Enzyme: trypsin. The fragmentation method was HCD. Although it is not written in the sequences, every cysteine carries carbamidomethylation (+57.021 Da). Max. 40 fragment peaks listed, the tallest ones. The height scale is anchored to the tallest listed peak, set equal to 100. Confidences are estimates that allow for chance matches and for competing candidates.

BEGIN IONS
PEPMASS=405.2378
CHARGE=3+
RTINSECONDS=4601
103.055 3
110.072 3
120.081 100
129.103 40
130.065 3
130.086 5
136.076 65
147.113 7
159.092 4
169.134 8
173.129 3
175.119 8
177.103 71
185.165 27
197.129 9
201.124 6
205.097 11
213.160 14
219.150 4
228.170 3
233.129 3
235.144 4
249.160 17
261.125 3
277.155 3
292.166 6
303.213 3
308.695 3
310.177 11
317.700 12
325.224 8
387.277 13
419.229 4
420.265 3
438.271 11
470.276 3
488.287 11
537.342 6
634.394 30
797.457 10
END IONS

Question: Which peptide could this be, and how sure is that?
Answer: GFVLYPVKYK - very strong

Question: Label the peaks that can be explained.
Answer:
120.08,immonium F
129.10,y(1)-H2O
130.09,y(1)-NH3
136.08,immonium Y
147.11,y(1)
169.13,PV-CO internal
177.10,a(2)
185.17,VL-CO internal
197.13,PV internal
205.10,b(2)
213.16,VL internal
228.17,VK internal
233.13,YP-CO internal
249.16,LY-CO internal
261.13,YP internal
277.16,LY internal
292.17,y(2)-H2O
310.18,y(2)
317.70,y(5)++
325.22,PVK internal
438.27,y(3)
488.29,YPVK internal
537.34,y(4)
634.39,y(5)
797.46,y(6)

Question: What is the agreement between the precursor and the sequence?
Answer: Theory gives m/z 405.2375; the error is then +0.7 ppm.